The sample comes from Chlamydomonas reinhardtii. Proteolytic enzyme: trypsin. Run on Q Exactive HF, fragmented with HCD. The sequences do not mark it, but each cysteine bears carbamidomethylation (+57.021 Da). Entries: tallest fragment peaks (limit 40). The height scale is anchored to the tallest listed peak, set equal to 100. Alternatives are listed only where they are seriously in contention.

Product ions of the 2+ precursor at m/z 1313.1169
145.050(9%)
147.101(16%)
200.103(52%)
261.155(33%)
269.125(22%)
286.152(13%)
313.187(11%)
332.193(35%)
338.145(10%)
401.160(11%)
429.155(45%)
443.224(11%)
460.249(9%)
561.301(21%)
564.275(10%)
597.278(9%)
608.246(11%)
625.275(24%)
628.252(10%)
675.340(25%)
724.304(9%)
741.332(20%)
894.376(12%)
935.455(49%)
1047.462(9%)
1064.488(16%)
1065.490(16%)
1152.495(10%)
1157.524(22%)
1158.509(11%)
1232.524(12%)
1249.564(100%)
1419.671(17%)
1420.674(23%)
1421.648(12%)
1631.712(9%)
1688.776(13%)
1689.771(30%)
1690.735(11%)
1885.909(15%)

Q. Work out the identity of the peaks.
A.
261.155 y3
332.193 y4
460.249 y5
561.301 y6
675.340 y7
935.455 y9
1152.495 y11
1249.564 y12
1419.671 y14
1688.776 y17
200.103 b2
313.187 b3
741.332 b7
443.224 y5-17
1232.524 y12-17
564.275 b6-17
724.304 b7-17
269.125 internal-PGN
429.155 internal-PGNC
625.275 internal-PGNCPV
1420.674 y14 M+1

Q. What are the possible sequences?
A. AQLPGNCPVGPDGLPGCPYNTQAGGK
Assignment confidence: near certain, 99%

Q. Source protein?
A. FAS1 domain-containing protein (CHLRE_09g393450v5, A0A2K3DDB9), residues 123 to 148 (not unique: other genes encoding it, 1).

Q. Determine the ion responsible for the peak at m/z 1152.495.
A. For m/z 1152.495, the assignment is y11: the last 11 residues (GCPYNTQAGGK), charge 1+.

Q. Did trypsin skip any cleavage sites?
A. Count: 0.